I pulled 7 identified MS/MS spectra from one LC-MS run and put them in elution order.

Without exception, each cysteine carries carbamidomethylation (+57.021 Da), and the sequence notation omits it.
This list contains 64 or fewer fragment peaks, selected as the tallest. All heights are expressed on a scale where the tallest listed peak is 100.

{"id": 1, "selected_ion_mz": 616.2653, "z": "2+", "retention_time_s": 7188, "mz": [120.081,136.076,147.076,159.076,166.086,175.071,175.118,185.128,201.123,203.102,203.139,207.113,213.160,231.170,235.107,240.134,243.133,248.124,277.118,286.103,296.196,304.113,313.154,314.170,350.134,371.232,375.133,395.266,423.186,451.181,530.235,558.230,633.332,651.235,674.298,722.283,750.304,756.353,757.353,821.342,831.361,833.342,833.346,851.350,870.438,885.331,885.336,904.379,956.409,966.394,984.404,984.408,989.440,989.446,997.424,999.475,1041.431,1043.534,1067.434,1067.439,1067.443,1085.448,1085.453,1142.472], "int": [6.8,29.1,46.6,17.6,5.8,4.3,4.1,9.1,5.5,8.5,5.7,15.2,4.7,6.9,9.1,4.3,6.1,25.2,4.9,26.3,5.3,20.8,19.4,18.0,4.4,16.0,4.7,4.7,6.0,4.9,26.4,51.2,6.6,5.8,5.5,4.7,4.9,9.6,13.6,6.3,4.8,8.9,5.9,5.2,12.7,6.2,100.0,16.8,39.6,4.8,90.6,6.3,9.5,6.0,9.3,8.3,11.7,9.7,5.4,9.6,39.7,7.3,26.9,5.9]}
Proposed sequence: YADAHPDDVTGA
Certainty: probable, 90%
Calculated mass: 1230.5153 Da | Precursor mass error: +0.6 ppm | Matched intensity: 59%
Marked peaks: b8 (885.34), b9 (984.40), b5 (558.23), y2 (147.08), b10-H2O (1067.44), a9 (956.41), Y immonium (136.08), b10 (1085.45), a5 (530.24), y3 (248.12), internal TG (159.08), a2 (207.11), y10 (997.42), b2 (235.11), b11 (1142.47), internal VT (201.12), y7 (674.30), b9-H2O (966.39), b3 (350.13)

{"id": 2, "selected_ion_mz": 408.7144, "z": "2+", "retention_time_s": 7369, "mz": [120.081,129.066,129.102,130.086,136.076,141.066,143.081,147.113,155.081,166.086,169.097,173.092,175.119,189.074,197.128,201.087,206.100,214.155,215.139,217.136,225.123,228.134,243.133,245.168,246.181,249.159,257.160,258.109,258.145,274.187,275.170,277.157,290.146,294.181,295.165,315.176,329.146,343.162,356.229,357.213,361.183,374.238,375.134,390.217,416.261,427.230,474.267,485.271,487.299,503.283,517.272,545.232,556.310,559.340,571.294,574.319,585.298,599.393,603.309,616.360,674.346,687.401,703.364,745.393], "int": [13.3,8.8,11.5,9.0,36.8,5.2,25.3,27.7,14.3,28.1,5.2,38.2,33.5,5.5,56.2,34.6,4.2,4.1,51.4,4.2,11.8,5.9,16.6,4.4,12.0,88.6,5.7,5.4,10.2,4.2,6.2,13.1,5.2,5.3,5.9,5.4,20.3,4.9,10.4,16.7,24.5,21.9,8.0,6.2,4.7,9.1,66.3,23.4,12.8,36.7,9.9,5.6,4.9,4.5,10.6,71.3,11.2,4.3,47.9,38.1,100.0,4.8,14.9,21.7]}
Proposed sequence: AAAELADR
Certainty: secure, 99%
Calculated mass: 815.4137 Da | Precursor mass error: +0.6 ppm | Matched intensity: 26%
Marked peaks: y6 (674.35), y4 (474.27), y5 (603.31), y1 (175.12), b2 (143.08), y3 (361.18), y5-H2O (585.30), y2 (290.15), b4 (343.16)

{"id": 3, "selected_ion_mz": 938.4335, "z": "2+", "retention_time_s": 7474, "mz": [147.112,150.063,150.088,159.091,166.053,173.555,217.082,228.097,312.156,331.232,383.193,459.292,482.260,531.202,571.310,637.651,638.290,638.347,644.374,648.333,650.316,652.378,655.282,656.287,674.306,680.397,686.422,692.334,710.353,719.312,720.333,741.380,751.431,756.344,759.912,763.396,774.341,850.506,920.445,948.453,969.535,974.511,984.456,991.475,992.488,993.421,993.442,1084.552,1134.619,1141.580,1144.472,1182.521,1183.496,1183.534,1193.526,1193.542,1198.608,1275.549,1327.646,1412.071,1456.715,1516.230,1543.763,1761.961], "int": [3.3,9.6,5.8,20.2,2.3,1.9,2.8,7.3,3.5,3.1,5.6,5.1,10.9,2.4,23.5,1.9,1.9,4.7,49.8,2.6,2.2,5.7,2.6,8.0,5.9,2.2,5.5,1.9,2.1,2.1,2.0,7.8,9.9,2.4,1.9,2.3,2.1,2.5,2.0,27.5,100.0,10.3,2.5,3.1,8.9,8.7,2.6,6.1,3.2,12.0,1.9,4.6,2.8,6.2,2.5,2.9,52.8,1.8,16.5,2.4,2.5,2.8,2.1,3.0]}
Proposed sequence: SSASSEEGGDPADQVQALK
Certainty: secure, 99%
Calculated mass: 1874.8494 Da | Precursor mass error: +1.6 ppm | Matched intensity: 42%
Marked peaks: y9 (969.54), y12 (1198.61), y13 (1327.65), y11 (1141.58), b3-H2O (228.10), y10 (1084.55), y6 (686.42), y4 (459.29), y1 (147.11), y3 (331.23), internal SE (217.08), y14 (1456.72), b6-H2O (531.20), y14-NH3^2 (720.33)

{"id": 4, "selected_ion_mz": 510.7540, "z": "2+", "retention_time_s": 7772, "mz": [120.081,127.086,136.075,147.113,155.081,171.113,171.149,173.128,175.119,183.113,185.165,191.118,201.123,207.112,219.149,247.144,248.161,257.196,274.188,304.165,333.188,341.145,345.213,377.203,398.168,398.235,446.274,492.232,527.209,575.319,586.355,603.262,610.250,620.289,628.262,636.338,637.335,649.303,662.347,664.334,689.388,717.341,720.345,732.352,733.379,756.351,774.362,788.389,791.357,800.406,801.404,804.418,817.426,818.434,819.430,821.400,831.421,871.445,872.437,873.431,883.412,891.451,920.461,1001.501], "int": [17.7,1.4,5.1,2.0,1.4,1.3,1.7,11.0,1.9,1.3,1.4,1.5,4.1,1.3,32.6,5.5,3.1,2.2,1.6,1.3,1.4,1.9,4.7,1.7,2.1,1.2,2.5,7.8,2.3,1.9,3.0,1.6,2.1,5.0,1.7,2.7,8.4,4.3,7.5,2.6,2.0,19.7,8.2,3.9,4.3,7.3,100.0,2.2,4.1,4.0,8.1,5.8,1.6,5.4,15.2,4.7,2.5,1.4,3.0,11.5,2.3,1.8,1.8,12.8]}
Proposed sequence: FVGPQDETK
Certainty: secure, 99%
Calculated mass: 1019.4924 Da | Precursor mass error: +1.0 ppm | Matched intensity: 56%
Marked peaks: y7 (774.36), a2 (219.15), y6 (717.34), F immonium (120.08), y8 (873.43), y4 (492.23), y7-H2O (756.35), b2 (247.14), y5 (620.29), y2 (248.16), internal GPQD (398.17), y1 (147.11), internal PQD (341.15), y3 (377.20), y5-NH3 (603.26), internal GP-CO (127.09), internal GP (155.08), b3 (304.17)

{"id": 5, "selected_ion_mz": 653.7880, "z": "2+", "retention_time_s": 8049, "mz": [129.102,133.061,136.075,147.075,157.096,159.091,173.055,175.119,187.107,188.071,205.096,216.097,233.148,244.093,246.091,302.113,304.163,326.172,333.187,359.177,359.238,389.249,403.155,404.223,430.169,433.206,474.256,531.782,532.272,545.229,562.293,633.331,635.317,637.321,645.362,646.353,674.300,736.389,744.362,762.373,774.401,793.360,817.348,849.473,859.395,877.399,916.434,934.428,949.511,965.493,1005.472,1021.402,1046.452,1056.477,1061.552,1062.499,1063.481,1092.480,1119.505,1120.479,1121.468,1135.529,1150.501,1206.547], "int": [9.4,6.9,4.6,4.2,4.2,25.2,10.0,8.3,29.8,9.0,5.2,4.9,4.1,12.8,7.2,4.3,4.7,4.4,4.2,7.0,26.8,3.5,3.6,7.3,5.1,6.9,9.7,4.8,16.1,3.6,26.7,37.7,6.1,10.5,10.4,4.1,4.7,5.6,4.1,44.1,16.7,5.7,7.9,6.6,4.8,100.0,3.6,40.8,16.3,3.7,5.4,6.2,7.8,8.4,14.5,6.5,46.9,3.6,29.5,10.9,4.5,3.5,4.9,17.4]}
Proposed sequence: DGAWDEASAASAR
Certainty: secure, 99%
Calculated mass: 1305.5586 Da | Precursor mass error: +2.2 ppm | Matched intensity: 45%
Marked peaks: y9 (877.40), y10 (1063.48), y8 (762.37), y7 (633.33), y6 (562.29), W immonium (159.09), b3 (244.09), b2 (173.06), y1 (175.12), y10-NH3 (1046.45), y4 (404.22), b4 (430.17), a3 (216.10), y9-H2O (859.40), internal WD (302.11), y3 (333.19), y8-H2O (744.36)

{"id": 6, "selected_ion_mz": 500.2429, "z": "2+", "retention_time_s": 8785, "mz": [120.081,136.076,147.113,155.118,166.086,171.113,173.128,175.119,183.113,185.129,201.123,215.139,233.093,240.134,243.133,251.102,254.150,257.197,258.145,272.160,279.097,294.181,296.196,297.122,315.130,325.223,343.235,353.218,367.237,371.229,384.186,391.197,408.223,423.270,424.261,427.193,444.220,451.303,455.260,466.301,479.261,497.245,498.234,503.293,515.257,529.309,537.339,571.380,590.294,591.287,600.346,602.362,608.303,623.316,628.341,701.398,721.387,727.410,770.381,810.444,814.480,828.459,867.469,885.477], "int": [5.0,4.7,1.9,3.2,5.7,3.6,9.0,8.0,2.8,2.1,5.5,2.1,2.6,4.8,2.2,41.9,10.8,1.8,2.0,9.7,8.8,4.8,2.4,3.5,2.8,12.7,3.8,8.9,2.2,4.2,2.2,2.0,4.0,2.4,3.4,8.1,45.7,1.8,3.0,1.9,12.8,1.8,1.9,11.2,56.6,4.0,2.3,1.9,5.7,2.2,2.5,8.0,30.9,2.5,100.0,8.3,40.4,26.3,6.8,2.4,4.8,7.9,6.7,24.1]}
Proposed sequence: DYIEANFK
Certainty: probable, 95%
Calculated mass: 998.4709 Da | Precursor mass error: +0.3 ppm | Matched intensity: 27%
Marked peaks: a2 (251.10), y6 (721.39), y5 (608.30), y4 (479.26), b2 (279.10), y5-H2O (590.29), F immonium (120.08), y4^2 (240.13), y2 (294.18), Y immonium (136.08), y3 (408.22), internal EAN (315.13), y3-NH3 (391.20), y1 (147.11)

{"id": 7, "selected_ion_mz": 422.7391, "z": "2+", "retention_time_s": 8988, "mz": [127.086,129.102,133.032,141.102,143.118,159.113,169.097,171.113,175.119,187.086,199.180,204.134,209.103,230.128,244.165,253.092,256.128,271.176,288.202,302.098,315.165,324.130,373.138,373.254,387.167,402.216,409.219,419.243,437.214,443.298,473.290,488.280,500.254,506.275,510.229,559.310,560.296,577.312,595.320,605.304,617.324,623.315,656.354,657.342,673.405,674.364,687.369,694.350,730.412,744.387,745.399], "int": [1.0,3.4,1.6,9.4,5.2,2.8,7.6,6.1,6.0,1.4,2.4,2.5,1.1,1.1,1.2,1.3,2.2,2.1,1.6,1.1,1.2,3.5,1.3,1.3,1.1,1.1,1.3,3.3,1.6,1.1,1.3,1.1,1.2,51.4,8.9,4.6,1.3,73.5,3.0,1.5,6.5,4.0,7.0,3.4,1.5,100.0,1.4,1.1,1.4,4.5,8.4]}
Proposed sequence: VAPASMLR
Certainty: secure, 98%
Calculated mass: 843.4637 Da | Precursor mass error: -0.0 ppm | Matched intensity: 80%
Marked peaks: y6 (674.36), y5 (577.31), y4 (506.28), internal AP-CO (141.10), y7 (745.40), internal AP (169.10), y6-H2O (656.35), b2 (171.11), y1 (175.12), a2 (143.12), y6-NH3 (657.34), y3 (419.24), internal PAS (256.13), y2-NH3 (271.18), y2 (288.20), internal PASML (500.25), internal PASM (387.17), y3-NH3 (402.22)

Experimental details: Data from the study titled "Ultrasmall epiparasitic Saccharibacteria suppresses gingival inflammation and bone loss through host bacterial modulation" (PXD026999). The sample was taken from Schaalia odontolytica. Peptides were produced with trypsin as the protease. MS instrument: Orbitrap Fusion.